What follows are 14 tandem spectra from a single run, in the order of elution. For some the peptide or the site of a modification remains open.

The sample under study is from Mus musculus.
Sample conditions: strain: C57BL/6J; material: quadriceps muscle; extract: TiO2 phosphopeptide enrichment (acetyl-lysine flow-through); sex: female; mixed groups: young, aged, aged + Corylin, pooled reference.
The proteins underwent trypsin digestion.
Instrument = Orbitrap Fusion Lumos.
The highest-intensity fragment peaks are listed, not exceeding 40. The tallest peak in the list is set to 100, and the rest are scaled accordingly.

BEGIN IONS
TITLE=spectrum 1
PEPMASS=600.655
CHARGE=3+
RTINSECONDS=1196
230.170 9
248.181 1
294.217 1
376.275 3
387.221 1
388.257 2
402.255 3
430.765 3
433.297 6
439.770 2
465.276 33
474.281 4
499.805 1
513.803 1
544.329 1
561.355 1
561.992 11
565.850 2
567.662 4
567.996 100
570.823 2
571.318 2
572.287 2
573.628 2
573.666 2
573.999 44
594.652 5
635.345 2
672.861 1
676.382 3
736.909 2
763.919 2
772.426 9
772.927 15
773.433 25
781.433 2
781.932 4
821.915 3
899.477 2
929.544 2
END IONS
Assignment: [+229.1629]-K[+229.1629]SEGS[+79.9663]PNQGK[+229.1629] via the M+1 peak [90%]
Assignments: 230.170 cleaved tag, 294.217 b1++, 376.275 y1, 402.255 b3++, 430.765 b4++, 433.297 y2, 465.276 b5-H3PO4++, 513.803 b6-H3PO4++, 544.329 y3-NH3, 561.355 y3, 567.662 parent-H3PO4+++, 567.996 parent-H3PO4+++ 13C, 570.823 b7-H3PO4++, 594.652 parent-NH3+++, 929.544 b5-H3PO4

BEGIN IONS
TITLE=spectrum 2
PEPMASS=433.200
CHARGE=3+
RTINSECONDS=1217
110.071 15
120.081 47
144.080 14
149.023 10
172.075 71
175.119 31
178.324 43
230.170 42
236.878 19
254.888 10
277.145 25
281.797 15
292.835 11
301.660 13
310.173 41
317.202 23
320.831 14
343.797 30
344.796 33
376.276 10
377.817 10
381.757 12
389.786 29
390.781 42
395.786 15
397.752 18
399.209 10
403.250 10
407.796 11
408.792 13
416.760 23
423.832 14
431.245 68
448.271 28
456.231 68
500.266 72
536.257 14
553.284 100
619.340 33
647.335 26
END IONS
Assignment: [+229.1629]-SNS[+79.9663]FPGSHR [95%]
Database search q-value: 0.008 | Organism: Mus musculus
Assignments: 110.071 Imm-H, 120.081 Imm-F, 175.119 y1, 230.170 cleaved tag, 277.145 y5++, 317.202 b1, 399.209 y3, 403.250 a2, 431.245 b2, 456.231 y4, 500.266 b3-H3PO4, 536.257 y5-NH3, 553.284 y5, 647.335 b4-H3PO4

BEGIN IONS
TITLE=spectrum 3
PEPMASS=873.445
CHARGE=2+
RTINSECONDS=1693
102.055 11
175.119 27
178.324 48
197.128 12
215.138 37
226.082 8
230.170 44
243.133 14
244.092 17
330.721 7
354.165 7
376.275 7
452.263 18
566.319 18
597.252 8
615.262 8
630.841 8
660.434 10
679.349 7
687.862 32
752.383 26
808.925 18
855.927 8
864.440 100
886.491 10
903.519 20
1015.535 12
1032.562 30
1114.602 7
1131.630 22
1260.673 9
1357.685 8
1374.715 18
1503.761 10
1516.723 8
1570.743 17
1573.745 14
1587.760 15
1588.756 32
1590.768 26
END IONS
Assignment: unknown

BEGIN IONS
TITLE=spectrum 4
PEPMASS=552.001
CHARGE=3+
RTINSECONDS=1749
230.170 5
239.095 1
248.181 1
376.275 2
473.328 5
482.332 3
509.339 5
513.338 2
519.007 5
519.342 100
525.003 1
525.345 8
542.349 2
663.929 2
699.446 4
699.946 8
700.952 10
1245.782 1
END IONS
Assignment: [+42.0106]-S[+79.9663]GK[+229.1629]VTK[+229.1629]PK[+229.1629] [20%]; alternatively [+42.0106]-SGK[+229.1629]VT[+79.9663]K[+229.1629]PK[+229.1629] [10%]
Assignments (best match): 230.170 cleaved tag, 376.275 y1, 473.328 y2, 482.332 y7+++, 519.342 parent-H3PO4+++, 542.349 b6-H3PO4++

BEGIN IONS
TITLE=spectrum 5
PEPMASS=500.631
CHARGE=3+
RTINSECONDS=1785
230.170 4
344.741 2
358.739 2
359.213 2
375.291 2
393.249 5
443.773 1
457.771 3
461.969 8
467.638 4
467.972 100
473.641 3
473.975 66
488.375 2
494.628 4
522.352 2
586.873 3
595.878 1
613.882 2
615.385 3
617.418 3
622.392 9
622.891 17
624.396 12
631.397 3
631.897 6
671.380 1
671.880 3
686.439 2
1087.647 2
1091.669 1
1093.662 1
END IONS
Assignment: not identified

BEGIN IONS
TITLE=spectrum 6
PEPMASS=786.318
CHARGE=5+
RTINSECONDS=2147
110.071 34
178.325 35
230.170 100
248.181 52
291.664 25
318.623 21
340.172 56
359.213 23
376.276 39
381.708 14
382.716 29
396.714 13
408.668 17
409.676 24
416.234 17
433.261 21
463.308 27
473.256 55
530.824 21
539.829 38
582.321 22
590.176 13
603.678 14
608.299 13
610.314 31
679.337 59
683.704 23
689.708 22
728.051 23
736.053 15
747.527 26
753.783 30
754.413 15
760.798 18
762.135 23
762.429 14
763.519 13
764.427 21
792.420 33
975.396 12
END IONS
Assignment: none found

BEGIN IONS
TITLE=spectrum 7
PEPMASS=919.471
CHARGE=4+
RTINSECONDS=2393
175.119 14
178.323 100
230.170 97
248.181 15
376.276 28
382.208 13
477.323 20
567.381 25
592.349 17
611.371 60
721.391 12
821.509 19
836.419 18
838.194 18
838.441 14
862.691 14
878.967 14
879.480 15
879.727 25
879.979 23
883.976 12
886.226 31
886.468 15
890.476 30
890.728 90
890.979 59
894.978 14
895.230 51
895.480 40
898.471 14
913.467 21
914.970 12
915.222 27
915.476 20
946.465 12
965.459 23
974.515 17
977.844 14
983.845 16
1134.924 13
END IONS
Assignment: not identified

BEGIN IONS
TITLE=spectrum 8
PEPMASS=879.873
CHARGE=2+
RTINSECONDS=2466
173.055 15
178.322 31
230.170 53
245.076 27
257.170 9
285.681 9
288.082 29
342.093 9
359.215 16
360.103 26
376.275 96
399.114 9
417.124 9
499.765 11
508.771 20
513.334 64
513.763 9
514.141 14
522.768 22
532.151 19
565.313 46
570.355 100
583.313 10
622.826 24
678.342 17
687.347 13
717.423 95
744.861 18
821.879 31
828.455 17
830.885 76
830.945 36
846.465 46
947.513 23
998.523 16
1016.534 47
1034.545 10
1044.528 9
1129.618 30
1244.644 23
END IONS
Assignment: no confident match

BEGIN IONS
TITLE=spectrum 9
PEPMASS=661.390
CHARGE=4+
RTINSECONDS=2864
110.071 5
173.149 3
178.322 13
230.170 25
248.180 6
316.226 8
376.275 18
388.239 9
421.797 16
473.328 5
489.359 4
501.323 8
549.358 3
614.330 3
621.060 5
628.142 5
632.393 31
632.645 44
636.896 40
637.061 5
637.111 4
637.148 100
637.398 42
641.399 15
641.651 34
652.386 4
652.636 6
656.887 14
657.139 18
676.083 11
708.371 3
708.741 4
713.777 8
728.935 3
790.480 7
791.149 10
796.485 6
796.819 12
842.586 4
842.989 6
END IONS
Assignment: none found

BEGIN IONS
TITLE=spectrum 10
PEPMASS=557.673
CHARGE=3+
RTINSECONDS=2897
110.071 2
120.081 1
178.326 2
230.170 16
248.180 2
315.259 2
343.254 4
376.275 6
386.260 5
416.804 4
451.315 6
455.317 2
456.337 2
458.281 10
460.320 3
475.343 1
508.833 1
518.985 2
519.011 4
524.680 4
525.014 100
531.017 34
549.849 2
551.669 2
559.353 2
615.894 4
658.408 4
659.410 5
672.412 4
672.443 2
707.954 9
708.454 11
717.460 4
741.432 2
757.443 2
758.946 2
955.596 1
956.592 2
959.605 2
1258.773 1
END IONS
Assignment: [+229.1629]-LITDS[+79.9663]K[+229.1629]VK[+229.1629] [98%]
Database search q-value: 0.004 | Organism: Mus musculus
Assignments: 230.170 cleaved tag, 315.259 a1, 343.254 b1, 376.275 y1, 416.804 y3++, 451.315 y4-H3PO4++, 456.337 b2, 475.343 y2, 508.833 y5-H3PO4++, 525.014 parent-H3PO4+++, 549.849 b6-H3PO4++, 551.669 parent-H2O+++, 559.353 y6-H3PO4++, 615.894 y7-H3PO4++, 672.412 b4, 741.432 b5-H3PO4

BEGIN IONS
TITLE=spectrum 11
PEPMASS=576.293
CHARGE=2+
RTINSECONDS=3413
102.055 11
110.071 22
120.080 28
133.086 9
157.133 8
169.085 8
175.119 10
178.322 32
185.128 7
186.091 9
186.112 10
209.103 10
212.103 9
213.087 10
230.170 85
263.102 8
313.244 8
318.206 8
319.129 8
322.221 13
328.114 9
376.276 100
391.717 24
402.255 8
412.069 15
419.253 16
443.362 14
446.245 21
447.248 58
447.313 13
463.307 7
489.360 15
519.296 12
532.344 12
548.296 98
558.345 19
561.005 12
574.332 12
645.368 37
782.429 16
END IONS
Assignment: not identified

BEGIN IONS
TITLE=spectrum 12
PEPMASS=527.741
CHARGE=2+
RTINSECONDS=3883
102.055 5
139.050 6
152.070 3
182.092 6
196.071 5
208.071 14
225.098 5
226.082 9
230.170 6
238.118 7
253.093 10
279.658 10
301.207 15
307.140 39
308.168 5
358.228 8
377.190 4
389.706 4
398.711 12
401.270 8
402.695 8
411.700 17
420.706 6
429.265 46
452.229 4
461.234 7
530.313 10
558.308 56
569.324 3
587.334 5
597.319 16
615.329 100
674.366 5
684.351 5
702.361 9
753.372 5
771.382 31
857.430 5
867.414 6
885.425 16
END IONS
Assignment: no confident match

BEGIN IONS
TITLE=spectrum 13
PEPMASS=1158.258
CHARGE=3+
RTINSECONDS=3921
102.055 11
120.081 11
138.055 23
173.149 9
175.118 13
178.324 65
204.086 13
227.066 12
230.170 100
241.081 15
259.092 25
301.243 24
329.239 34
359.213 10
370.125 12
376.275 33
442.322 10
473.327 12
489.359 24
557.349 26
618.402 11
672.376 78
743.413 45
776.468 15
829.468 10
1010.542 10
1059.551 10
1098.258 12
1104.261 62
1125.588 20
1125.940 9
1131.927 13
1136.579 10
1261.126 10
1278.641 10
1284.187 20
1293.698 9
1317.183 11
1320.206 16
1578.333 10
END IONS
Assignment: no peptide assigned

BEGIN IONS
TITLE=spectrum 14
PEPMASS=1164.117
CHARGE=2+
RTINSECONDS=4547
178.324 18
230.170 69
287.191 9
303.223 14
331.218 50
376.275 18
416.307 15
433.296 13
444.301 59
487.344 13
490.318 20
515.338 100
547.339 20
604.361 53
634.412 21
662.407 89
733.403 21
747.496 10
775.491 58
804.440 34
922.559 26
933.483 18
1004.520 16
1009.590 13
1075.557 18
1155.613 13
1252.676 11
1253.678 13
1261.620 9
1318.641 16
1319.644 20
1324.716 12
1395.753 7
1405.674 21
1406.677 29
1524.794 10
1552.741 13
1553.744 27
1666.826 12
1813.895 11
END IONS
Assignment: unidentified